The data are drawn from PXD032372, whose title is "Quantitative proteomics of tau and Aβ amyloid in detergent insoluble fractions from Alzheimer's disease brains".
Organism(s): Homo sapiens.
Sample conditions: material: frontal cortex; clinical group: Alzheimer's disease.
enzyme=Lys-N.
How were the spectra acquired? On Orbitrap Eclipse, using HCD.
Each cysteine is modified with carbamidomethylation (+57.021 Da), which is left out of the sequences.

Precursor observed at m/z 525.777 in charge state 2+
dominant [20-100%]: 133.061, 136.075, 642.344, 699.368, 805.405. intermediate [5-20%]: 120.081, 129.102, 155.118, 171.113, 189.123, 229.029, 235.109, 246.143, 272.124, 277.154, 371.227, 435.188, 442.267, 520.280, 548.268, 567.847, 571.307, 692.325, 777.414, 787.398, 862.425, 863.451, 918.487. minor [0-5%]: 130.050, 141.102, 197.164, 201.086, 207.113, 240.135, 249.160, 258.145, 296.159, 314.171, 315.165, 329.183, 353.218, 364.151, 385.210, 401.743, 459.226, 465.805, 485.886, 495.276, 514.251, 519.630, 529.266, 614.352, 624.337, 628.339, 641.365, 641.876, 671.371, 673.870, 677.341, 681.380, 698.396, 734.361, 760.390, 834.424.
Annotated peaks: 133.061 y2, 136.075 imm Y, 171.113 int. LG, 201.086 int. AE, 207.113 int. AY-CO, 235.109 int. AY, 240.135 b2-H2O, 246.143 y3, 258.145 b2, 272.124 int. AEA, 277.154 b5-H2O 2+, 296.159 int. EIA-H2O, 314.171 int. EIA, 353.218 b3-H2O, 364.151 int. EAY, 371.227 b3, 385.210 int. IAEA, 435.188 int. AEAY, 442.267 b4, 571.307 b5, 614.352 a6, 624.337 b6-H2O, 642.344 b6, 777.414 a7, 787.398 b7-H2O, 805.405 b7, 918.487 b8
ID: KEIAEAYLGG (firm)
Modified residues: none; Calculated mass: 1049.5393 Da; Backbone bonds with an ion: 7 of 9; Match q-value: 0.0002; Protein match: Heat shock-related 70 kDa protein 2 (HSPA2, P54652); Taxon: Homo sapiens; Precursor neutral mass: 1049.539 Da; Residues whose order the peaks leave open: K1-E2